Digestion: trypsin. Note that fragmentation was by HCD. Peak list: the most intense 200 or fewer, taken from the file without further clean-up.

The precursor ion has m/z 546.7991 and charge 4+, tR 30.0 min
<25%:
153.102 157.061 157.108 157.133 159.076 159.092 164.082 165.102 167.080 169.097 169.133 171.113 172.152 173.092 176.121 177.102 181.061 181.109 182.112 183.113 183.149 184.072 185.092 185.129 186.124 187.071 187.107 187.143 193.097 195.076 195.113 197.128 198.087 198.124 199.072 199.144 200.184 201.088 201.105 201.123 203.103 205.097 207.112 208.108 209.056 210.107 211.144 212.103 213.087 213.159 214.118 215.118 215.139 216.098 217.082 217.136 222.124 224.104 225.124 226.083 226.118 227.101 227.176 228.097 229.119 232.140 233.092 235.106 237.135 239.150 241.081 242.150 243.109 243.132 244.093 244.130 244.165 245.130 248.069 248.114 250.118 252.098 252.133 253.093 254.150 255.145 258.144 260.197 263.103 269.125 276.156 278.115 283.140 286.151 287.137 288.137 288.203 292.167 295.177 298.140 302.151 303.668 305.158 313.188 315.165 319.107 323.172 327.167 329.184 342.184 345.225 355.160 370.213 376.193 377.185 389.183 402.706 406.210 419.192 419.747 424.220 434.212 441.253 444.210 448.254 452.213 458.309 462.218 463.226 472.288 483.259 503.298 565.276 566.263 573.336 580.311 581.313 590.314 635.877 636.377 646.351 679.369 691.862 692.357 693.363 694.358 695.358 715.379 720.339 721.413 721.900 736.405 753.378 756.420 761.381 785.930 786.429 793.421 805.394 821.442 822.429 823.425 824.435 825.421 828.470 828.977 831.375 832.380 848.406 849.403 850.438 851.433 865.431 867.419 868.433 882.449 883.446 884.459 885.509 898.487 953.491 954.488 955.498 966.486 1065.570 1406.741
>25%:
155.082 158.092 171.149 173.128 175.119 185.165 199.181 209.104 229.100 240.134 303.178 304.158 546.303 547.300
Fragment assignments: 276.156 (y2 +EK), 203.103 (y3 2+ +E), 462.218 (y4 +G), 590.314 (y5 +K), 753.378 (y6 +Y), 867.419 (y7 +N), 434.212 (y7 2+), 966.486 (y8 +V), 1406.741 (y12), 199.144 (b2 +VV), 258.144 (y2-H2O), 444.210 (y4-H2O), 503.298 (b6-H2O), 171.149 (a2), 172.152 (a2 M+1)
Top candidate: VVPGPAEKPMIVVNYKGEEK
Reliability: 0.90
Monoisotopic mass: 2183.1660 Da | Precursor error: +0.6 ppm | Explained intensity: 11% | Backbone bonds with an ion: 9 of 19 | Order not shown by the fragments: P3-K8, P9-V12, E19-K20